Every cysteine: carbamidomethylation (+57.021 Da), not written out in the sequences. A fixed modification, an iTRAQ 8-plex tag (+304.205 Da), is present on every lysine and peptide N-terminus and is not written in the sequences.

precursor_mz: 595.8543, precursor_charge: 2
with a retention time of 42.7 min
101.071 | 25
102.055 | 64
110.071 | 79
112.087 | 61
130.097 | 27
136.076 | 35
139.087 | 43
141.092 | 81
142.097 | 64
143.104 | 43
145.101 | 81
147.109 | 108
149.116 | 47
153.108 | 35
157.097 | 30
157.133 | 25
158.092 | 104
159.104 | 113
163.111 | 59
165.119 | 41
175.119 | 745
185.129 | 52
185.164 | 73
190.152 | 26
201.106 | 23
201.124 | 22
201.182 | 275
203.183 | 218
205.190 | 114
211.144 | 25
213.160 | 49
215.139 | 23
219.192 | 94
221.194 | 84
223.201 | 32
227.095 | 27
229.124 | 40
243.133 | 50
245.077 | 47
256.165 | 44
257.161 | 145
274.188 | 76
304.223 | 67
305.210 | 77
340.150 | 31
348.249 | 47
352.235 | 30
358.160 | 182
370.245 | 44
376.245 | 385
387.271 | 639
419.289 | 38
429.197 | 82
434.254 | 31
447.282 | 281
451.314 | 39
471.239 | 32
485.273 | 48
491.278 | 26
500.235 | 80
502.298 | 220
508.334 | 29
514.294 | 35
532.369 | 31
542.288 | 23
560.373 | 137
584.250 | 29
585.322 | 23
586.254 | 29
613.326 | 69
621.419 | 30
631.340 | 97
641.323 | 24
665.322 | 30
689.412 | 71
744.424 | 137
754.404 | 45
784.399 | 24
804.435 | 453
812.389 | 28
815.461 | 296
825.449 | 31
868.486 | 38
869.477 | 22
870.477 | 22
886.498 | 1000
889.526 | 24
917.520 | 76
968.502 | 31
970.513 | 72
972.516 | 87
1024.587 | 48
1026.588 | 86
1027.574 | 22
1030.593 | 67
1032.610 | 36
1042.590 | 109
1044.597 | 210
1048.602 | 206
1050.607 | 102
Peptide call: AALEDLVR - 99%
Modifications: only the fixed ones; Chemical formula: C45[13C]7H91N14[15N]O16; Precursor mass error: -2.8 ppm; Matched intensity: 50%; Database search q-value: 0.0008; Neutral mass: 1189.694 Da; Order not fixed by the main ion series: none
Marked peaks: {"y1": 175.119, "y3": 387.271, "b5": 804.435, "b1": 376.245, "y7": 815.461, "b2": 447.282, "y4": 502.298, "LED internal": 358.160, "y2-17": 257.161, "b3": 560.373, "y6": 744.424, "y1-17": 158.092, "y5": 631.340, "ALED internal": 429.197, "cleaved tag": 305.210, "y2": 274.188, "b6": 917.520, "LV-28 internal": 185.164, "b4": 689.412, "y5-18": 613.326, "imm E": 102.055, "imm R-17": 112.087, "AL internal": 185.129, "LE internal": 243.133, "LV internal": 213.160, "y4-17": 485.273, "ED internal": 245.077, "y3-17": 370.245, "a2": 419.289, "LED-18 internal": 340.150, "AL-28 internal": 157.133, "a6": 889.526, "LE-28 internal": 215.139}

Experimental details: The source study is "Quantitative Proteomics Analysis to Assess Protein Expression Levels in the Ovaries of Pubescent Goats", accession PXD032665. Origin (species): Capra hircus. Recorded for this sample: strain: Anhui white goat; material: ovary; itraq mix: prepubertal and pubertal ovaries. Proteolysis was carried out with trypsin. MS instrument: Q Exactive HF.